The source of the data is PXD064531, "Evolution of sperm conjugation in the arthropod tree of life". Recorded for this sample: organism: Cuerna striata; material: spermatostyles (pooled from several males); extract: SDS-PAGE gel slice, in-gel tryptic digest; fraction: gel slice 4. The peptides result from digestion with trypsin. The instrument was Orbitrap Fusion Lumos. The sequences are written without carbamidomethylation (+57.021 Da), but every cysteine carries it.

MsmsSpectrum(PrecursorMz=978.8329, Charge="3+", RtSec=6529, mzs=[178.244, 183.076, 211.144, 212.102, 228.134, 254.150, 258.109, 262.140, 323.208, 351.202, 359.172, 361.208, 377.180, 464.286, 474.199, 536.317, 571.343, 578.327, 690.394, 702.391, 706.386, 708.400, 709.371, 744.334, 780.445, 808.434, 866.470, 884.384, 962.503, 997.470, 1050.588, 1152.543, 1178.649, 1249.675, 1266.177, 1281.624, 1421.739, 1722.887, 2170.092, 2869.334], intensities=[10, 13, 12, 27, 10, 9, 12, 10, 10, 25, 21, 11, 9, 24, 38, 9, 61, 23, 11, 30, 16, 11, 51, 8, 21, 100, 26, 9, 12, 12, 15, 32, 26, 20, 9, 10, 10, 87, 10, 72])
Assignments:
183.076 b2-18
254.150 PGV internal
258.109 b3
262.140 y2
351.202 PPGV internal
359.172 INM internal
361.208 y3
464.286 PPGVI internal
474.199 PGFGD internal
571.343 y5
578.327 PPGVIN internal
690.394 y6-18
708.400 y6
866.470 y8
1050.588 y10
1178.649 y12
1249.675 y13
1421.739 y15
1722.887 y18
Best hit: EAGFPPGVINMVPGFGDAGAALSAHPLVDK
P(correct): 0.90
Next best: nothing close
PTMs: none; Theoretical neutral mass: 2933.4746 Da; Mass error: +0.8 ppm; Observed mass: 2933.477 Da; Residues the ladder does not order: E1-G3, F4-V12, P13-F15, G16-D17, G19-A20, A21-L22, S23-A24, P26-L27, D29-K30